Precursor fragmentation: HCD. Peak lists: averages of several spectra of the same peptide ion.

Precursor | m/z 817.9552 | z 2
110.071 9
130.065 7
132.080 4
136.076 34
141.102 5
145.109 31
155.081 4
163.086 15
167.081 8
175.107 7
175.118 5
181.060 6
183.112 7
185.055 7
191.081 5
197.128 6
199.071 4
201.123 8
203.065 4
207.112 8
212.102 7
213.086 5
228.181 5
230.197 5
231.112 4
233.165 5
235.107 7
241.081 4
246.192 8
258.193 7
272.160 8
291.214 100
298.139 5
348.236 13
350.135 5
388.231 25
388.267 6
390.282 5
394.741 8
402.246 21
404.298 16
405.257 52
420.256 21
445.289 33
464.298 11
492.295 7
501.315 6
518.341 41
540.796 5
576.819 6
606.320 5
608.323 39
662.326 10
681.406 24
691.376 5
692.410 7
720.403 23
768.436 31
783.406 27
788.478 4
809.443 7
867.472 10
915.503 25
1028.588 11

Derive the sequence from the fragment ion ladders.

With a charge of 2+, the precursor at m/z 817.9552 amounts to 1633.896 Da as a neutral molecule.

The y series is read from the C-terminus and starts from water plus a proton (19.018):
y1 291.214: +272.196 = K(+144.10)
y2 405.257: +114.043 = N
y3 518.341: +113.084 = L/I
y4 681.406: +163.065 = Y
y5 768.436: +87.030 = S
y6 915.503: +147.067 = F
y7 1028.588: +113.085 = L/I
The whole peptide (MH+) lies 606.32 above the last y ion, matching a stretch of undetermined residues

The b series is read from the N-terminus and starts from a proton (1.007):
b1 258.193: +257.186 = L/I with the terminal +144.10
b3 492.295: +234.102 = a gap (could be A + Y, or F + S, or H + P, in either order)
b5 720.403: +228.108 = a gap (could be D + L/I, or E + V, or M + P, in either order)
b6 867.472: +147.069 = F

The complement of y 1028.588 lies 115.03 from b 492.295: D

Putting the steps together: (+144.10)-L<234.102>DLFSYLNK(+144.10). This is not a full sequence. Each L may be isoleucine.

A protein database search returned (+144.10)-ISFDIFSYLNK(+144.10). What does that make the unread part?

234.102 Da is SF, whose residues add up to 234.100.
Its calculated mass is 1633.896 Da, and the precursor gives 1633.896.

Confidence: 99%
Fragment annotation: immonium Y = 136.08 | tag ion = 145.11 | internal-SF-CO = 207.11 | a1 = 230.20 | internal-SF = 235.11 | b1 = 258.19 | y1 = 291.21 | internal-SFD = 350.14 | y2-NH3 = 388.23 | y2 = 405.26 | a3 = 464.30 | b3 = 492.30 | y3-NH3 = 501.32 | y3 = 518.34 | y4 = 681.41 | a5 = 692.41 | b5 = 720.40 | y5 = 768.44 | precursor-NH3 2+ = 809.44 | b6 = 867.47 | y6 = 915.50 | y7 = 1028.59